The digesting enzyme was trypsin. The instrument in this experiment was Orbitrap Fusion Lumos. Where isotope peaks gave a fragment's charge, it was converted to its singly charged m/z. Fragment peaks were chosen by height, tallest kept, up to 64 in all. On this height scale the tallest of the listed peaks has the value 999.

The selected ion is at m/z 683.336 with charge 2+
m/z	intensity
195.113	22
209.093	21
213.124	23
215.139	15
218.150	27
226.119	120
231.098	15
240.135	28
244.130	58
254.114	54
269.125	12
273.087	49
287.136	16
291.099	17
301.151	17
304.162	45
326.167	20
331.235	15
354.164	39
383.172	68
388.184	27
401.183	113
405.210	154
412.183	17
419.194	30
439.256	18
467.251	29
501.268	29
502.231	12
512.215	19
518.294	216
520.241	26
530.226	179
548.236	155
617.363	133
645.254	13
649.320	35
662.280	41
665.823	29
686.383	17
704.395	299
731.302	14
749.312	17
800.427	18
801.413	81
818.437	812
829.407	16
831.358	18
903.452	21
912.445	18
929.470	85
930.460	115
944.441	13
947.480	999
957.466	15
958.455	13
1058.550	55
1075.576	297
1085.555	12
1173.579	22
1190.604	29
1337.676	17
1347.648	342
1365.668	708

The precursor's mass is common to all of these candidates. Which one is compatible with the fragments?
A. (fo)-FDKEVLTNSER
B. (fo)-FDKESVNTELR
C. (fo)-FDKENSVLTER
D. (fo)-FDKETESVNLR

Pick C, (fo)-FDKENSVLTER.

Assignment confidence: 0.90
Peak annotations:
m/z 947.48: y8
m/z 818.44: y7
m/z 1365.67: parent
m/z 704.40: y6
m/z 1075.58: y9
m/z 518.29: y4
m/z 530.23: b4-H2O
m/z 548.24: b4
m/z 405.21: y3
m/z 617.36: y5
m/z 930.46: y8-NH3
m/z 401.18: b3-H2O
m/z 929.47: y8-H2O
m/z 801.41: y7-NH3
m/z 244.13: DK internal
m/z 1058.55: y9-NH3
m/z 273.09: b2-H2O
m/z 304.16: y2
m/z 662.28: b5
m/z 419.19: b3
m/z 501.27: y4-NH3
m/z 1190.60: y10
m/z 388.18: y3-NH3
m/z 520.24: a4
m/z 1173.58: y10-NH3
m/z 800.43: y7-H2O
m/z 831.36: b7-NH3
m/z 686.38: y6-H2O
m/z 301.15: NSV internal
m/z 291.10: b2
m/z 749.31: b6
m/z 287.14: y2-NH3
m/z 215.14: LT internal
m/z 231.10: TE internal
m/z 731.30: b6-H2O
m/z 944.44: b8-NH3
m/z 645.25: b5-NH3